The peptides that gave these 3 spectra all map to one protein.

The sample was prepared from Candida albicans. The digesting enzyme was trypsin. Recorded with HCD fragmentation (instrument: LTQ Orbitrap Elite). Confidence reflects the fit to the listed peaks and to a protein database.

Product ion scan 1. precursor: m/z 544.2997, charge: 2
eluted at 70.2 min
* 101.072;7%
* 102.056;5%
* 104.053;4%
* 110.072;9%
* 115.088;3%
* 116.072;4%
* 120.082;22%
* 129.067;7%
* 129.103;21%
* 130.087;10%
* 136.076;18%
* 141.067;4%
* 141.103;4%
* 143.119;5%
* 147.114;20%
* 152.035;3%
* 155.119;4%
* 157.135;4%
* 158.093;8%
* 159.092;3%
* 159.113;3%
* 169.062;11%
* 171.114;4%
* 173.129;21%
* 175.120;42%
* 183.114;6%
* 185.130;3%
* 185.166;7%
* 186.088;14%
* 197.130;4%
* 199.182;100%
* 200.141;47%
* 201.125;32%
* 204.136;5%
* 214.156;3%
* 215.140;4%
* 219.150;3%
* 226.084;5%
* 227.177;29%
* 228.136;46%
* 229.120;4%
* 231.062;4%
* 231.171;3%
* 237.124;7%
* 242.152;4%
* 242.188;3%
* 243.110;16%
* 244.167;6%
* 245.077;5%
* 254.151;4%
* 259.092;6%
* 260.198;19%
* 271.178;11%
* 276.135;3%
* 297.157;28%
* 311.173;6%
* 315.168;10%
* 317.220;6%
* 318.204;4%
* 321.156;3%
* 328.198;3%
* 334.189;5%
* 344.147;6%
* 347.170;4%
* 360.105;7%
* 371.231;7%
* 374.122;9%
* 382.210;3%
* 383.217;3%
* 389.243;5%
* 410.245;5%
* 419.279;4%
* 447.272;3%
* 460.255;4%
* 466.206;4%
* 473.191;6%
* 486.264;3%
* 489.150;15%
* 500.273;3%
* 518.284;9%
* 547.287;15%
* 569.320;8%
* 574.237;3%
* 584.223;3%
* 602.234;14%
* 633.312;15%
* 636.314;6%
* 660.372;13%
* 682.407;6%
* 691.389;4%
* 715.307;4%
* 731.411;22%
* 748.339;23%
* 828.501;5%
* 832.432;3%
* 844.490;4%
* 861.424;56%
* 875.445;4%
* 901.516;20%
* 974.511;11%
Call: IIIDDEELK, 99%
What each peak is: 147.114 = y1, 260.198 = y2, 389.243 = y3, 518.284 = y4, 633.312 = y5, 748.339 = y6, 861.424 = y7, 974.511 = y8, 227.177 = b2, 129.103 = y1-H2O, 130.087 = y1-NH3, 242.188 = y2-H2O, 371.231 = y3-H2O, 500.273 = y4-H2O, 199.182 = a2, 344.147 = internal IDD, 360.105 = internal DDE, 374.122 = internal DEE, 473.191 = internal IDDE, 489.150 = internal DDEE, 102.056 = imm. E

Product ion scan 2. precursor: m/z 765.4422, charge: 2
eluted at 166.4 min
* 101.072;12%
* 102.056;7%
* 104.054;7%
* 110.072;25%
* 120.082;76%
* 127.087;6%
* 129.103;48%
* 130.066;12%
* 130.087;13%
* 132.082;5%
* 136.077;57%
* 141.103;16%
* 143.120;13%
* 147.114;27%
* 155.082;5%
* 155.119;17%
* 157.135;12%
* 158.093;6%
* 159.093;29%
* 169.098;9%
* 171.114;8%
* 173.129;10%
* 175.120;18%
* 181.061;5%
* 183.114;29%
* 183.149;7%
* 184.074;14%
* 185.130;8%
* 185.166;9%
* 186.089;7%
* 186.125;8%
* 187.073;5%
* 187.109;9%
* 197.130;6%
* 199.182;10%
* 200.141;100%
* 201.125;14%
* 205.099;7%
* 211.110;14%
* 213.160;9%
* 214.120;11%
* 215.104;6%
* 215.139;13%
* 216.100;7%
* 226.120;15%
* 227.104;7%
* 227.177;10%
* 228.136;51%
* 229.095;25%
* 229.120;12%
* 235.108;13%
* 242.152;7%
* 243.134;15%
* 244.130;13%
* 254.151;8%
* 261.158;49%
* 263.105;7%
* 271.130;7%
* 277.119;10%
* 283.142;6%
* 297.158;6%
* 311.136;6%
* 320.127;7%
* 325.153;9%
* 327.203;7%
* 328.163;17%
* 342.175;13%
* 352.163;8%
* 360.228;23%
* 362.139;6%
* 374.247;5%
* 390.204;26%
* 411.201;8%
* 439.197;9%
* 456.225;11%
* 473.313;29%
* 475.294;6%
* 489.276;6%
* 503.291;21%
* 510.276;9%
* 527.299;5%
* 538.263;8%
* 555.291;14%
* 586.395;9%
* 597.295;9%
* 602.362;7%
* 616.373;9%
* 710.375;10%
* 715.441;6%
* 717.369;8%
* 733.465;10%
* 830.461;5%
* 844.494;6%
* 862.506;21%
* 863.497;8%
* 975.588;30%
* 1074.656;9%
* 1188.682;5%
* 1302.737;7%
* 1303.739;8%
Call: NLNNVIEFILVNK, 99%
What each peak is: 147.114 = y1, 261.158 = y2, 360.228 = y3, 473.313 = y4, 586.395 = y5, 733.465 = y6, 862.506 = y7, 975.588 = y8, 1074.656 = y9, 1188.682 = y10, 1302.737 = y11, 228.136 = b2, 342.175 = b3, 456.225 = b4, 555.291 = b5, 129.103 = y1-H2O, 130.087 = y1-NH3, 244.130 = y2-NH3, 844.494 = y7-H2O, 211.110 = b2-NH3, 325.153 = b3-NH3, 439.197 = b4-NH3, 538.263 = b5-NH3, 200.141 = a2, 527.299 = a5, 327.203 = internal NVI, 328.163 = internal NNV, 374.247 = internal FIL, 390.204 = internal IEF, 489.276 = internal VIEF, 503.291 = internal IEFI, 102.056 = imm. E, 120.082 = imm. F, 1303.739 = y11 13C

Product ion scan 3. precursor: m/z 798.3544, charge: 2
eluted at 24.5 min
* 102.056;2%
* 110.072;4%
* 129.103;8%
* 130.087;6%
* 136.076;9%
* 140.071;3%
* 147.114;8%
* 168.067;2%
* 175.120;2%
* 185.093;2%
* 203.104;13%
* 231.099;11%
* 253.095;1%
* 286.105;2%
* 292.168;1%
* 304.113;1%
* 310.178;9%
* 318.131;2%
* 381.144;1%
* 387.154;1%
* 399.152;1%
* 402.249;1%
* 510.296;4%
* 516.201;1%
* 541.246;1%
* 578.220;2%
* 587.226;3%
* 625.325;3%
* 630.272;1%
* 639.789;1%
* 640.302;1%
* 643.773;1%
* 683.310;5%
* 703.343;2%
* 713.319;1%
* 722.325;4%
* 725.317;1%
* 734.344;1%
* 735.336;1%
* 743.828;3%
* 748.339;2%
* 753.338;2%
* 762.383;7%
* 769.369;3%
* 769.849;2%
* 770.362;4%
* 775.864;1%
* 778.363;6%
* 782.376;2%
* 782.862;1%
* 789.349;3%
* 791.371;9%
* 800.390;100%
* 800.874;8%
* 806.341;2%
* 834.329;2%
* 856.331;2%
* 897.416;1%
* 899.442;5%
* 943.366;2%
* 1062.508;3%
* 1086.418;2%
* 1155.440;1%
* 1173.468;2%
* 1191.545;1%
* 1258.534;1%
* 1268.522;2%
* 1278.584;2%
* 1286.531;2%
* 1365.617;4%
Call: TESSEYHHDSLYK, 99%
What each peak is: 147.114 = y1, 310.178 = y2, 510.296 = y4, 625.325 = y5, 762.383 = y6, 899.442 = y7, 1062.508 = y8, 1191.545 = y9, 1278.584 = y10, 639.789 = y10++, 1365.617 = y11, 683.310 = y11++, 231.099 = b2, 318.131 = b3, 834.329 = b7, 1086.418 = b9, 587.226 = b10++, 1286.531 = b11, 643.773 = b11++, 129.103 = y1-H2O, 130.087 = y1-NH3, 292.168 = y2-H2O, 387.154 = b4-H2O, 516.201 = b5-H2O, 1155.440 = b10-H2O, 578.220 = b10-H2O++, 1268.522 = b11-H2O, 203.104 = a2, 806.341 = a7, 1258.534 = a11, 789.349 = p-H2O++, 286.105 = internal ESS-H2O, 304.113 = internal ESS, 102.056 = imm. E, 110.072 = imm. H, 136.076 = imm. Y

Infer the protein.
Phospholipid/glycerol acyltransferase domain-containing protein (CAALFM_C209070CA, A0A1D8PIC6).

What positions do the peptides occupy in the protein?
NLNNVIEFILVNK (266-278), TESSEYHHDSLYK (615-627), IIIDDEELK (678-686).

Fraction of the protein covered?
Residues covered: 35; residues in the protein: 803; coverage: 4%.